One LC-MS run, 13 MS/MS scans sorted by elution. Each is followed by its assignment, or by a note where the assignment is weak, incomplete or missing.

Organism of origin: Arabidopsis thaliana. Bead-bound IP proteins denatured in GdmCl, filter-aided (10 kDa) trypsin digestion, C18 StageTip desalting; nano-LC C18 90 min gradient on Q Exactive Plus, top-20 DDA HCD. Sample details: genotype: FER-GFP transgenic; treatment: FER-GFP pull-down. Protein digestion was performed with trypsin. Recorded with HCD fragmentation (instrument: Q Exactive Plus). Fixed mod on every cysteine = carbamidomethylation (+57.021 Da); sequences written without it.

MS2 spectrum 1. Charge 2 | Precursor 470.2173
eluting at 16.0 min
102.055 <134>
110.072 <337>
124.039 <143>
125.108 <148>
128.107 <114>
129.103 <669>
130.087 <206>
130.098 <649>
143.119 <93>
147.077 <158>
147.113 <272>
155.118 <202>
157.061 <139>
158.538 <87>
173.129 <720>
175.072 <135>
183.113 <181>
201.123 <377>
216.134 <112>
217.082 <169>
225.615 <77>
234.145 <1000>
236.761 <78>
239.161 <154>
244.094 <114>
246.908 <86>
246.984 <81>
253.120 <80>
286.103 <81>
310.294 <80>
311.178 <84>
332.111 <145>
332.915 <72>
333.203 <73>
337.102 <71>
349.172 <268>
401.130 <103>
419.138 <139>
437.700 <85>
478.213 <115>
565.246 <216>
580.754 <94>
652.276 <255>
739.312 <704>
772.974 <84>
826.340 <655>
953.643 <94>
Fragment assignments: {"y1": 147.113, "y2": 234.145, "y3": 349.172, "y4": 478.213, "y5": 565.246, "y6": 652.276, "y7": 739.312, "y8": 826.340, "b2": 201.123, "y1-H2O": 129.103, "y1-NH3": 130.087, "y2-H2O": 216.134, "b2-H2O": 183.113, "a2": 173.129, "internal SS-CO": 147.077, "internal SS-H2O": 157.061, "internal SS": 175.072, "internal SE": 217.082, "internal SED": 332.111, "internal SSED": 419.138, "immonium E": 102.055}
Best match: LSSSSEDSK, probability 0.99
Mass error: +0.8 ppm | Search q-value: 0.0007

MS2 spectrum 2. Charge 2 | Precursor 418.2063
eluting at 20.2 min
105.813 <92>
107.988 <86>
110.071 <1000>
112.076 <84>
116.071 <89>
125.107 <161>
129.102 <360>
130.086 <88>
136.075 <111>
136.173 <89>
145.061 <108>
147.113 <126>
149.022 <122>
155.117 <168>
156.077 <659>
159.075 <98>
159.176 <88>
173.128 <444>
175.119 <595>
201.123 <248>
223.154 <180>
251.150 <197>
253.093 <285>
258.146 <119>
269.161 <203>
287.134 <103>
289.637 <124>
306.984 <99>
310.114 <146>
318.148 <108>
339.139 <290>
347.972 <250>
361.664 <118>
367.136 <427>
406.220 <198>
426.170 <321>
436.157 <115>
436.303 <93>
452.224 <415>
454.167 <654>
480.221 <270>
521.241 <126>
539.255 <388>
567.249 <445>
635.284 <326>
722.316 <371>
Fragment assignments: {"y1": 156.077, "y2": 269.161, "y3": 406.220, "y4": 521.241, "y5 2+": 289.637, "y6": 635.284, "y6 2+": 318.148, "y7": 722.316, "y7 2+": 361.664, "b2": 201.123, "b3": 258.146, "b6": 567.249, "y2-H2O": 251.150, "a2": 173.128, "a6": 539.255, "internal SG": 145.061, "internal DH": 253.093, "internal GDH": 310.114, "internal GGDH": 367.136, "immonium H": 110.071}
Best match: LSGGDHIH, probability 0.99
Mass error: -0.4 ppm | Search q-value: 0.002

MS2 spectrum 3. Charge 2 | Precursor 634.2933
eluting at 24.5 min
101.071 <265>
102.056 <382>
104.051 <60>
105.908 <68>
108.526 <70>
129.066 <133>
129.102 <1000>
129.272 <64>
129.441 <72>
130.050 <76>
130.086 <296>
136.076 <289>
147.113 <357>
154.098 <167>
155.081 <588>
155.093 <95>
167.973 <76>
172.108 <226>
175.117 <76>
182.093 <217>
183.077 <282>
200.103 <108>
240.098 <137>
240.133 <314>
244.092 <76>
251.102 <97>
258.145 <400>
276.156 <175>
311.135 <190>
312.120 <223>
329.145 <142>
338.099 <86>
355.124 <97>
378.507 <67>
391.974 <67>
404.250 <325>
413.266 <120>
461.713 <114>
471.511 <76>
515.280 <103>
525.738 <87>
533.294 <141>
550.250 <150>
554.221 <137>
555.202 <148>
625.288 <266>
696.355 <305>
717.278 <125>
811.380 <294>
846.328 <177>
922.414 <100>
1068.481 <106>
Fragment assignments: {"y1": 147.113, "y2": 276.156, "y3": 404.250, "y4": 533.294, "y5": 696.355, "y6": 811.380, "y8": 1068.481, "b2": 200.103, "b3": 329.145, "y1-H2O": 129.102, "y1-NH3": 130.086, "y2-H2O": 258.145, "y4-H2O": 515.280, "y7-NH3": 922.414, "y7-NH3 2+": 461.713, "y8-H2O 2+": 525.738, "b2-H2O": 182.093, "b2-NH3": 183.077, "b3-H2O": 311.135, "b3-NH3": 312.120, "b5-H2O": 554.221, "b5-NH3": 555.202, "b6-H2O": 717.278, "b7-H2O": 846.328, "a1": 101.071, "a2": 172.108, "precursor-H2O 2+": 625.288, "internal QD": 244.092, "internal YEKE": 550.250, "immonium E": 102.056, "immonium Y": 136.076}
Best match: QAEQDYEKEK, probability 0.99
Mass error: -0.6 ppm | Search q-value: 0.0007

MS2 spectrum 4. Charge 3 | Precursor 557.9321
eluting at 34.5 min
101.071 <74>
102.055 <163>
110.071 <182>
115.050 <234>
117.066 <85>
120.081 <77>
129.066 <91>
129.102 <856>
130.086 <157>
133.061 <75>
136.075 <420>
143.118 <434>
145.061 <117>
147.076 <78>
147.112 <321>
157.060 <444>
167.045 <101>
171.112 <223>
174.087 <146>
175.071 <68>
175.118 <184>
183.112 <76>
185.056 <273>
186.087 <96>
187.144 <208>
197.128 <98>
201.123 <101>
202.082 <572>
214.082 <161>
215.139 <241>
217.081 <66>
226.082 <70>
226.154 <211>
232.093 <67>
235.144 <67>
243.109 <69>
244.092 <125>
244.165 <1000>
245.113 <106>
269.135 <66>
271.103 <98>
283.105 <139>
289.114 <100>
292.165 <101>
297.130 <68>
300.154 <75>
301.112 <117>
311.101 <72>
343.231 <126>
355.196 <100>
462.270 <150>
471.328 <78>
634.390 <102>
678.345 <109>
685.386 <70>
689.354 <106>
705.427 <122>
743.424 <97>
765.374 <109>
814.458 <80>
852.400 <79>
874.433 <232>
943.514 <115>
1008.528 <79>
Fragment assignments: {"y1": 147.112, "y2": 244.165, "y3": 343.231, "y4": 471.328, "y5": 634.390, "y6": 705.427, "y9": 1008.528, "b2": 202.082, "b3": 289.114, "y1-H2O": 129.102, "y1-NH3": 130.086, "y2-H2O": 226.154, "b2-NH3": 185.056, "b3-H2O": 271.103, "a2": 174.087, "internal SGS-H2O": 214.082, "internal SGS": 232.093, "internal AYKV": 462.270, "immonium E": 102.055, "immonium Y": 136.075}
Best match: SNSGSGSSSSEAYKVPK, probability 0.99
Mass error: -0.2 ppm | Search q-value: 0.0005

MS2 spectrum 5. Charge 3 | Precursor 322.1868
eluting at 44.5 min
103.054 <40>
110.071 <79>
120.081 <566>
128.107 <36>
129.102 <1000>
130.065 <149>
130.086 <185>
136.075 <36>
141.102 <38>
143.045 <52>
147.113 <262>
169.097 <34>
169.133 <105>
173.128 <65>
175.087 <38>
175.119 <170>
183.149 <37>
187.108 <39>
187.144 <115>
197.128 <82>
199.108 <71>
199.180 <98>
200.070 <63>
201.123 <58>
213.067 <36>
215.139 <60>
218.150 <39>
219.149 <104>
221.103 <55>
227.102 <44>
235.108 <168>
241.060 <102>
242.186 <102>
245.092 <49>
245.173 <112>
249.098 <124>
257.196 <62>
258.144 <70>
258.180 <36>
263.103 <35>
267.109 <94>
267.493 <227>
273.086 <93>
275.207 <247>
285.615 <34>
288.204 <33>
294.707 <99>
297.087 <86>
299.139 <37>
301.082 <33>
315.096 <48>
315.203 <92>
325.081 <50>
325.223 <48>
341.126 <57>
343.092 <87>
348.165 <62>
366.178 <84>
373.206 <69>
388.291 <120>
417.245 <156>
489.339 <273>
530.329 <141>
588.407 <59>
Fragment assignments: {"y1": 147.113, "y2": 275.207, "y3": 388.291, "y4": 489.339, "y4 2+": 245.173, "y5": 588.407, "y5 2+": 294.707, "y1-H2O": 129.102, "y1-NH3": 130.086, "y2-H2O": 257.196, "y2-NH3": 258.180, "y7-NH3 2+": 417.245, "immonium F": 120.081}
Best match: NDFVTLKK, probability 0.99
Mass error: -0.4 ppm | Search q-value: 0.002

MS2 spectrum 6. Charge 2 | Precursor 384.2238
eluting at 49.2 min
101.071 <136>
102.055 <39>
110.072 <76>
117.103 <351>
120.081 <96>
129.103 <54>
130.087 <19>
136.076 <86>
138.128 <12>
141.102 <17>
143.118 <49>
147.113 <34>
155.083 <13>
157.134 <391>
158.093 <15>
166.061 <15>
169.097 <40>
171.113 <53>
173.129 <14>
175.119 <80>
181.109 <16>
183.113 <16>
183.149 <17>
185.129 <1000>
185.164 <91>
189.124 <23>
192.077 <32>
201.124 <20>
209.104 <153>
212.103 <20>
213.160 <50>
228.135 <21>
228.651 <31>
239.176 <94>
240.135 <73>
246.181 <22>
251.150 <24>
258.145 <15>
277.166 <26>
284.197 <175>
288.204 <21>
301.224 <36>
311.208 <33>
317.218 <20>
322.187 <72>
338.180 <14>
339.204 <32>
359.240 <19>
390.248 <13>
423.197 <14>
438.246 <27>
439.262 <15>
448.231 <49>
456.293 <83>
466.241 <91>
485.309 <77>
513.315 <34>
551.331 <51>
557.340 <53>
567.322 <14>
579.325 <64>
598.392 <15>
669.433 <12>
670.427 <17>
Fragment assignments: {"y2": 189.124, "y4": 439.262, "y5": 567.322, "b2": 201.124, "b4": 466.241, "b5": 579.325, "y2-H2O": 171.113, "y3-H2O": 284.197, "b2-H2O": 183.113, "b4-H2O": 448.231, "a2": 173.129, "a4": 438.246, "a5": 551.331, "immonium Q": 101.071, "immonium H": 110.072}
Best match: TVQHLIG, probability 0.50

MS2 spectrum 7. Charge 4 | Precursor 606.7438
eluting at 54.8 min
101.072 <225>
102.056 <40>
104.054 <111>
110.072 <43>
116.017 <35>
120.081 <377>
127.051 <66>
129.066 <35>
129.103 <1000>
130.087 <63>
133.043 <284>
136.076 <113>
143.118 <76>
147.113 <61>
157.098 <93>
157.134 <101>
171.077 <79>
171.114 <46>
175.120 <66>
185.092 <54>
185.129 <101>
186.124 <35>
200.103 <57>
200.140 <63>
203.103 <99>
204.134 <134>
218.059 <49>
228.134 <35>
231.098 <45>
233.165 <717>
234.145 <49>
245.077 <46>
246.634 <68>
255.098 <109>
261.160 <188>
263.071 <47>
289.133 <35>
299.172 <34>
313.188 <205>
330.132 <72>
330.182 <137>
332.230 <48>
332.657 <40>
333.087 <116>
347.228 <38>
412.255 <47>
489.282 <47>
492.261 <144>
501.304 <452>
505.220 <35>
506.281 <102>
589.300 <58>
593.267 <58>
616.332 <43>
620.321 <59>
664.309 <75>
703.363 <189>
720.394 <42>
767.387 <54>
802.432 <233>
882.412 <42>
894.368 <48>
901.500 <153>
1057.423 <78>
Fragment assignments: {"y1": 147.113, "y2": 204.134, "y3": 332.230, "y4": 492.261, "y4 2+": 246.634, "y5 3+": 203.103, "y6": 664.309, "y6 2+": 332.657, "y8": 894.368, "y9": 1057.423, "y10 2+": 593.267, "b2": 157.098, "y1-NH3": 130.087, "y2-H2O": 186.124, "a2": 129.103, "a3": 289.133, "internal CGD": 333.087, "immonium E": 102.056, "immonium M": 104.054, "immonium C(cam)": 133.043, "immonium Y": 136.076}
Best match: GVCGDMDM[Oxidation]DEIKYDDGN[Deamidated]CKGK, probability 0.50; GVCGDM[Oxidation]DMDEIKYDDGN[Deamidated]CKGK, probability 0.45
Localization is not certain.

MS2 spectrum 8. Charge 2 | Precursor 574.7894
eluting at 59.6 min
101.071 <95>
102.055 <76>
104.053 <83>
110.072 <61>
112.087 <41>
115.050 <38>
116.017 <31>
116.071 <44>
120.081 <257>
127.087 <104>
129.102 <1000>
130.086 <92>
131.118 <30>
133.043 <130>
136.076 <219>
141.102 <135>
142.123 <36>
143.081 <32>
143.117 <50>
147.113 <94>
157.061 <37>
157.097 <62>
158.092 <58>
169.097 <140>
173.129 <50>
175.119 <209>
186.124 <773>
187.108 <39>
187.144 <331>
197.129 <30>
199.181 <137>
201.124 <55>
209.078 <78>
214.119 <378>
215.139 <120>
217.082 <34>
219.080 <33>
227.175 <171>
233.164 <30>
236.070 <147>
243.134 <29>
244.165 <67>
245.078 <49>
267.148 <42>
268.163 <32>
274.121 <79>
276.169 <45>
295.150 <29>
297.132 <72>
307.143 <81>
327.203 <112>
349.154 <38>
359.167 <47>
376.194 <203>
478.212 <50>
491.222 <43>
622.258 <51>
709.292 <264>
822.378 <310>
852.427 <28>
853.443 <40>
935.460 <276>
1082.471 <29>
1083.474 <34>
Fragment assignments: {"y1": 175.119, "y3": 376.194, "y4": 491.222, "y5": 622.258, "y6": 709.292, "y7": 822.378, "y8": 935.460, "b2": 214.119, "b3": 327.203, "y1-NH3": 158.092, "y3-NH3": 359.167, "a2": 186.124, "immonium M": 104.053, "immonium R-NH3": 112.087}
Best match: NVILSMDNSR, probability 0.99
Mass error: -1.1 ppm | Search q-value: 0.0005

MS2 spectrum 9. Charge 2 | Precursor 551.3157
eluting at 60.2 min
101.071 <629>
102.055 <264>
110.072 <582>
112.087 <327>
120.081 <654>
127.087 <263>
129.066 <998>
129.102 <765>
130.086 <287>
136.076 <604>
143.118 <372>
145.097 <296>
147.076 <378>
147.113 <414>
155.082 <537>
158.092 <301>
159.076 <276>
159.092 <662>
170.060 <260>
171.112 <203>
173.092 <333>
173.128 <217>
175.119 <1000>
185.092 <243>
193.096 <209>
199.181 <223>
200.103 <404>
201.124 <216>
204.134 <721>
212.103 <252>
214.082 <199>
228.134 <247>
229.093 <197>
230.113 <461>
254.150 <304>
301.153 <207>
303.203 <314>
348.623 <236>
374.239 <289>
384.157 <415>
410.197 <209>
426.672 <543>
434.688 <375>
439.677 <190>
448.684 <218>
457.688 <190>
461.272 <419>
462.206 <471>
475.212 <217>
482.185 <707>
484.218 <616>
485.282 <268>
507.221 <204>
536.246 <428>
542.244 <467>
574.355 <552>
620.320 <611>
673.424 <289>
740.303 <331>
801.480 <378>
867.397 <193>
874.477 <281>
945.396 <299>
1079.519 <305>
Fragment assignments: {"y1": 147.113, "y2": 204.134, "y3": 303.203, "y4": 374.239, "y5": 461.272, "y6": 574.355, "y7": 673.424, "y9": 801.480, "b2": 129.066, "b3": 200.103, "b4": 301.153, "y1-H2O": 129.102, "y1-NH3": 130.086, "a2": 101.071, "internal ATG-H2O": 212.103, "internal GAV": 228.134, "internal ATG": 230.113}
Best match: GAATGAVLSAVGK, probability 0.99
Mass error: -1.9 ppm | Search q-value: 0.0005

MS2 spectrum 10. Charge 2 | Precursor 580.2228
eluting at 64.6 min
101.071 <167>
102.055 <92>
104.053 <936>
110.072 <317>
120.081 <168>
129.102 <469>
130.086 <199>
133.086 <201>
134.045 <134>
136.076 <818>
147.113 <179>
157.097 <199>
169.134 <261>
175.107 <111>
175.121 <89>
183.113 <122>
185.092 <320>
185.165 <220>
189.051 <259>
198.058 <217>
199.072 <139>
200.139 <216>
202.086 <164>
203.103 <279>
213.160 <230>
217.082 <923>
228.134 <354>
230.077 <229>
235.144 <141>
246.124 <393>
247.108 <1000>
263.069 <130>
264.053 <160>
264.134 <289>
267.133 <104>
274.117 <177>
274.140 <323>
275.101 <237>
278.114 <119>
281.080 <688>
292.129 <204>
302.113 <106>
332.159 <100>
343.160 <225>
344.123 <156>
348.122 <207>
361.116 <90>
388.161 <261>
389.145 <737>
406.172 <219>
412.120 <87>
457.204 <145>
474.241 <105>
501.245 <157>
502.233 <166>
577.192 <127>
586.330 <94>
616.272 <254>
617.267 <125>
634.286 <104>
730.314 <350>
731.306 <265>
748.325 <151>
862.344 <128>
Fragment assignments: {"y1": 134.045, "y2": 281.080, "y3": 412.120, "b2": 292.129, "b3": 406.172, "b5": 634.286, "b6": 748.325, "y2-CH4SO": 217.082, "y2-H2O": 263.069, "y3-CH4SO": 348.122, "y5-CH4SO": 577.192, "b2-H2O": 274.117, "b2-NH3": 275.101, "b3-H2O": 388.161, "b3-NH3": 389.145, "b4-H2O": 501.245, "b4-NH3": 502.233, "b5-H2O": 616.272, "b6-H2O": 730.314, "b6-NH3": 731.306, "b7-NH3": 862.344, "a1": 101.071, "a2": 264.134, "internal NL-CO": 200.139, "internal NL": 228.134, "internal DN": 230.077, "internal YN": 278.114, "internal NLD": 343.160, "internal DNM": 361.116, "internal NLDN": 457.204, "immonium M": 104.053, "immonium Y": 136.076}
Best match: QYNLDNMM[Oxidation]D, probability 0.99
Mass error: -1.0 ppm | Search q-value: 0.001

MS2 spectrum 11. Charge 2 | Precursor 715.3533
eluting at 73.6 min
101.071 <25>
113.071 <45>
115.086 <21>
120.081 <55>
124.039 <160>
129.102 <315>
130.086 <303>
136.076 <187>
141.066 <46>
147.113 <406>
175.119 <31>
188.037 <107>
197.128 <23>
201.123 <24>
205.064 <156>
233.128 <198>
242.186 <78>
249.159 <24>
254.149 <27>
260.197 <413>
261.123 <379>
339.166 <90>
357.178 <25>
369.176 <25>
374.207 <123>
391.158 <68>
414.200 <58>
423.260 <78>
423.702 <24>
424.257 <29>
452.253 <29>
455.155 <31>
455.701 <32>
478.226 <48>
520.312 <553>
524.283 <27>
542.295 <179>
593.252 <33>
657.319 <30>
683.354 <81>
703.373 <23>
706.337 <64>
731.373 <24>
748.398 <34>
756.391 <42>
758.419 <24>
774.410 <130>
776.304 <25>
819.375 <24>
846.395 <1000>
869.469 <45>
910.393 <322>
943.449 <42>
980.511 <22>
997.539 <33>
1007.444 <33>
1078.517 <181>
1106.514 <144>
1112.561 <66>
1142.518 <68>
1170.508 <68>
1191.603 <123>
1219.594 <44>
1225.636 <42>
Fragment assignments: {"y1": 147.113, "y2": 260.197, "y3": 423.260, "y4": 520.312, "y5": 657.319, "y6": 756.391, "y7": 869.469, "y8": 997.539, "y9": 1112.561, "y10": 1225.636, "b2": 205.064, "b8": 910.393, "b9": 1007.444, "b10": 1170.508, "y1-H2O": 129.102, "y1-NH3": 130.086, "y2-H2O": 242.186, "y8-NH3": 980.511, "b2-CH4SO": 141.066, "b3-CH4SO": 254.149, "b4-CH4SO": 369.176, "b8-CH4SO": 846.395, "b9-CH4SO": 943.449, "b10-CH4SO": 1106.514, "b11-CH4SO": 1219.594, "a10": 1142.518, "precursor-CH4SO 2+": 683.354, "internal LDQ": 357.178, "internal PYL": 374.207, "internal QIVD[Cation:Na]": 478.226, "immonium Q": 101.071, "immonium Y": 136.076}
Best match: GM[Oxidation]LDQIVDPYLK + a sodium ion in place of a proton (+21.982 Da) (site open), probability 0.90

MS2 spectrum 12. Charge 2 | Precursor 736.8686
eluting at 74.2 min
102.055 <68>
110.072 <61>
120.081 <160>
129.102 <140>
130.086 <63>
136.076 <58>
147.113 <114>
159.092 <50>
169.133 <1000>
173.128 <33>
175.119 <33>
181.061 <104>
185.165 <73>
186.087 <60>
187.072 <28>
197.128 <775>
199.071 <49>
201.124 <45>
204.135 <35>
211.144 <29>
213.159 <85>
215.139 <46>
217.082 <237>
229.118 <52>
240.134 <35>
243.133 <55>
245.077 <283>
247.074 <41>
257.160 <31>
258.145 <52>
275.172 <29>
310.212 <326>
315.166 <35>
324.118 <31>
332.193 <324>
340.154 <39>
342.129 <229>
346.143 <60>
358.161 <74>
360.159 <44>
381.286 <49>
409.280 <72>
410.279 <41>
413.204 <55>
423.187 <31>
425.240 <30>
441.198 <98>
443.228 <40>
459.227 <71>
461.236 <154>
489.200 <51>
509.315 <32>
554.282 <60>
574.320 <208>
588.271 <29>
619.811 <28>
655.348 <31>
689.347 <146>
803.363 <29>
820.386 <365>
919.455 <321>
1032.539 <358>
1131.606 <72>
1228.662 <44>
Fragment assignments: {"y1": 147.113, "y2": 275.172, "y3": 332.193, "y4": 461.236, "y5": 574.320, "y6": 689.347, "y7": 820.386, "y8": 919.455, "y9": 1032.539, "y10": 1131.606, "y11": 1228.662, "b2": 245.077, "b3": 342.129, "b4": 441.198, "b5": 554.282, "y1-H2O": 129.102, "y1-NH3": 130.086, "y2-H2O": 257.160, "y2-NH3": 258.145, "y3-NH3": 315.166, "y4-H2O": 443.228, "y7-NH3": 803.363, "b3-H2O": 324.118, "b4-H2O": 423.187, "a2": 217.082, "a4": 413.204, "internal PV-CO": 169.133, "internal VL-CO": 185.165, "internal GQ": 186.087, "internal EG": 187.072, "internal PV": 197.128, "internal DL-CO": 201.124, "internal VL": 213.159, "internal LE-CO": 215.139, "internal DL": 229.118, "internal LE": 243.133, "internal MD": 247.074, "internal PVL": 310.212, "internal VMD": 346.143, "internal DLE": 358.161, "internal MDL": 360.159, "internal PVLV": 409.280, "internal LVMD": 459.227, "internal MDLE": 489.200, "internal PVLVMD": 655.348, "immonium E": 102.055}
Best match: DEPVLVMDLEGQK, probability 0.99
Mass error: -0.1 ppm | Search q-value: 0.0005

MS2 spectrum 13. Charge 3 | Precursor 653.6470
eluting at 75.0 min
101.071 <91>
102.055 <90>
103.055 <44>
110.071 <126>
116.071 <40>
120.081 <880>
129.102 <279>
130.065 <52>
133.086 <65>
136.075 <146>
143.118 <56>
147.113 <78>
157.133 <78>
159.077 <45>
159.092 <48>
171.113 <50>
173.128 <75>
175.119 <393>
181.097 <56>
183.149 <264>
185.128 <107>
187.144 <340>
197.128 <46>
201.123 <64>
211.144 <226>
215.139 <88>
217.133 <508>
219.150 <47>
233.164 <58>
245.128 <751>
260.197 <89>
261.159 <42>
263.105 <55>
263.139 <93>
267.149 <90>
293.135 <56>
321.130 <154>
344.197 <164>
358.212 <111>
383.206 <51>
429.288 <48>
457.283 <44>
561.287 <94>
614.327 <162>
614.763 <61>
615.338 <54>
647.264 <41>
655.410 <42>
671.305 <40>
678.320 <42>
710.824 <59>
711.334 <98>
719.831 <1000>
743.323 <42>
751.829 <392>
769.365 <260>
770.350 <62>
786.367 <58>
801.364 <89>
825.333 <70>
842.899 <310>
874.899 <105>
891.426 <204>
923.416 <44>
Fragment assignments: {"y1": 175.119, "y5": 678.320, "y13 2+": 751.829, "y14 2+": 801.364, "y15 2+": 874.899, "y16 2+": 923.416, "b2": 211.144, "b3": 358.212, "b4": 457.283, "y5-CH4SO": 614.327, "y7-CH4SO": 786.367, "y13-CH4SO 2+": 719.831, "y13-NH3 2+": 743.323, "y14-CH4SO 2+": 769.365, "y15-CH4SO 2+": 842.899, "y16-CH4SO 2+": 891.426, "a2": 183.149, "a4": 429.288, "internal PFV": 344.197, "immonium E": 102.055, "immonium F": 120.081}
Best match: IPFVPISGFEGDNM[Oxidation]IER with a sodium ion in place of a proton (+21.982 Da) (unlocalised), probability 0.40